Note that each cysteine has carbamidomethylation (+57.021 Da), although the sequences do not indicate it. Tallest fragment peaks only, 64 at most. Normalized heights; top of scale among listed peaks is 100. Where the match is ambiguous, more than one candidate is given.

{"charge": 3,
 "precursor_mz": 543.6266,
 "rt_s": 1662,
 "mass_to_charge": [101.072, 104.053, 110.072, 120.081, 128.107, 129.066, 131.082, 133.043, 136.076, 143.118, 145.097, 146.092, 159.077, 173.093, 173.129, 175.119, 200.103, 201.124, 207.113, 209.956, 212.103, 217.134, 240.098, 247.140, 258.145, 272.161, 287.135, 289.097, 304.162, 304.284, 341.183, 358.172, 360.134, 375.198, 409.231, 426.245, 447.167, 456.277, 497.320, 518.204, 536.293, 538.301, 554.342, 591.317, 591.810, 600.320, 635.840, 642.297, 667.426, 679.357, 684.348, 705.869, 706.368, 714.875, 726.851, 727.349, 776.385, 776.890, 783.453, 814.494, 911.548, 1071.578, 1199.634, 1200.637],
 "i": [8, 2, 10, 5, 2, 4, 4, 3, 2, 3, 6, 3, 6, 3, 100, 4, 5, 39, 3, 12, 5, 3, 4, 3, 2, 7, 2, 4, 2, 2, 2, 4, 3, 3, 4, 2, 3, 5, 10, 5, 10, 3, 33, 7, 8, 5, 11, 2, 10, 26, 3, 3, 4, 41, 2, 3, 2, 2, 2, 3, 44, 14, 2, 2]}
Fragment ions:
Q immonium 101.072
F immonium 120.081
int. AS-CO 131.082
C(cam) immonium 133.043
int. AS 159.077
a2 173.129
int. AQ 200.103
b2 201.124
b3 272.161
int. SAQ 287.135
int. QC 289.097
b4-H2O 341.183
int. ASAQ 358.172
int. AQC 360.134
int. SAQC 447.167
y8++ 456.277
y4 497.320
y9++ 536.293
y5 554.342
y10-NH3++ 591.810
y10++ 600.320
y11++ 635.840
y6 667.426
y12++ 679.357
y13-H2O++ 705.869
y13-NH3++ 706.368
y13++ 714.875
y7 814.494
y8 911.548
y9 1071.578
y10 1199.634
y10 isotope 1200.637
Sequences that fit:
1. SLASAQCPFLGPPRK: 0.99
Mods: only the fixed ones | Formula: C72H117N21O20S | Theoretical neutral mass: 1627.8504 Da | Mass error: +4.6 ppm | Bond coverage: 10 of 14 | Source protein: Speckle-type POZ protein (SPOP, O43791) | Residues whose order the peaks leave open: S1-L2, P12-K15

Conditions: The sample was obtained from Homo sapiens. Sample conditions: strain: U2OS; material: cells; method: Q Exactive HF; fraction: F6. Digested with trypsin. Fragmentation was done with HCD.